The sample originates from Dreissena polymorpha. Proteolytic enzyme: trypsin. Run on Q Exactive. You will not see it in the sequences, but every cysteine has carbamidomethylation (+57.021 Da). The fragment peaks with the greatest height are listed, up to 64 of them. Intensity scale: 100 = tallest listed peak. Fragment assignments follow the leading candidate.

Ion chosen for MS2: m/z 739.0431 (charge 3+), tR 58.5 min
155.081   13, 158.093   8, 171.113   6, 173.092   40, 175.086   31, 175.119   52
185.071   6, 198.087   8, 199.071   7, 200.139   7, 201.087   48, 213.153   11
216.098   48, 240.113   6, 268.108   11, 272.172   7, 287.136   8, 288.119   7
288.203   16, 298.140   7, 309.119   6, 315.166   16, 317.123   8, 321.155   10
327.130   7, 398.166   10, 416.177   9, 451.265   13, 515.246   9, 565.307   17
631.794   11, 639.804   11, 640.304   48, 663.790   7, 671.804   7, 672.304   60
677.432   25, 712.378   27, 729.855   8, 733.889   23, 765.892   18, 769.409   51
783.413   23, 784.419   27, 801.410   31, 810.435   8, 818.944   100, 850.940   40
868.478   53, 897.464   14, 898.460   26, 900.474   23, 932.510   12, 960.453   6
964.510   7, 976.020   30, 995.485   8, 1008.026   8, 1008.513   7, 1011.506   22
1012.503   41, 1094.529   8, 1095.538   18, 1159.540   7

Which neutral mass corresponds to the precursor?
A neutral mass of 2214.107 Da follows from (m/z − 1.00728) × 3.

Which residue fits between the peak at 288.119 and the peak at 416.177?
The residue matching the gap of 128.058 is glutamine (Q), residue mass 128.059.

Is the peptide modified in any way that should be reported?
Reportable modification: yes; oxidation on M13.

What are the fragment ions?
y1 175.119
y3 451.265
y5 677.432
y12^2 765.892
y13^2 801.410
y14^2 850.940
y15^2 900.474
y16^2 964.510
y17^2 1008.026
b2 201.087
b3 288.119
b4 416.177
b5 515.246
y1-NH3 158.093
y2-NH3 321.155
y12-CH4SO^2 733.889
y13-CH4SO^2 769.409
y14-CH4SO^2 818.944
y15-CH4SO^2 868.478
y16-CH4SO^2 932.510
y17-CH4SO^2 976.020
b4-H2O 398.166
b18-NH3^2 1012.503
a2 173.092
int SQV 315.166

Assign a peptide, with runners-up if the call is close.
{"AESQVVAGTNYRM[Oxidation]DILLYR": "near certain"}